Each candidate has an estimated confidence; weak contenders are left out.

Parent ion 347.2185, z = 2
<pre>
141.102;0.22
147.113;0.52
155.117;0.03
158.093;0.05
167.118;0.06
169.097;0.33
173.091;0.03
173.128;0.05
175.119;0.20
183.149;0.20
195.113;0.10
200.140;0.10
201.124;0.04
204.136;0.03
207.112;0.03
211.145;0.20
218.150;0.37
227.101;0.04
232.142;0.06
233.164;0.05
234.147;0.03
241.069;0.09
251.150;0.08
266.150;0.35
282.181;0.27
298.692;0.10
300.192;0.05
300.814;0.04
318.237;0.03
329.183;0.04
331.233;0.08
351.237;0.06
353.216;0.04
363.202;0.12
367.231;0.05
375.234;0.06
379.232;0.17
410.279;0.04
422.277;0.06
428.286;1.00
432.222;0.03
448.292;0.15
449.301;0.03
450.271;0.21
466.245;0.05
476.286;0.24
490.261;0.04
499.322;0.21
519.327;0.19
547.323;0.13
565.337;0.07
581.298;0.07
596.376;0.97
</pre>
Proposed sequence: PPAPLAK (very high, 99%)
Modifications: none
Elemental formula: C33H56N8O8
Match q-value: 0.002
From protein: Hydroxymethylglutaryl-CoA synthase, mitochondrial (Hmgcs2, P22791)
Residues: 40-46
Specificity: one end was not made by the enzyme
Interpreted peaks:
y1 147.113
y2 218.150
y3 331.233
y4 428.286
y5 499.322
y6 596.376
y6++ 298.692
b2 195.113
b3 266.150
b4 363.202
b5 476.286
b6 547.323
y2-H2O 200.140
y2-NH3 201.124
y4-H2O 410.279
a2 167.118
a5 448.292
a6 519.327
int. PA-CO 141.102
int. PA 169.097
int. PL-CO 183.149
int. PL 211.145
int. APL 282.181
int. APLA 353.216
int. PAPL 379.232
int. PAPLA 450.271

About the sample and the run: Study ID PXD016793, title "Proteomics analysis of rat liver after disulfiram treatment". The sample comes from Rattus norvegicus. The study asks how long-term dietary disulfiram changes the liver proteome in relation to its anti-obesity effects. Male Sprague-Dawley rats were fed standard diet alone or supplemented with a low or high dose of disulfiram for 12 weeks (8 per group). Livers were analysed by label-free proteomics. Sample details: strain: Sprague-Dawley; material: liver; treatment: disulfiram; dose: 100 mg/kg body weight; medium: standard diet; time: 12 weeks. The proteins had been digested by trypsin. Spectra were recorded on Q Exactive using HCD fragmentation.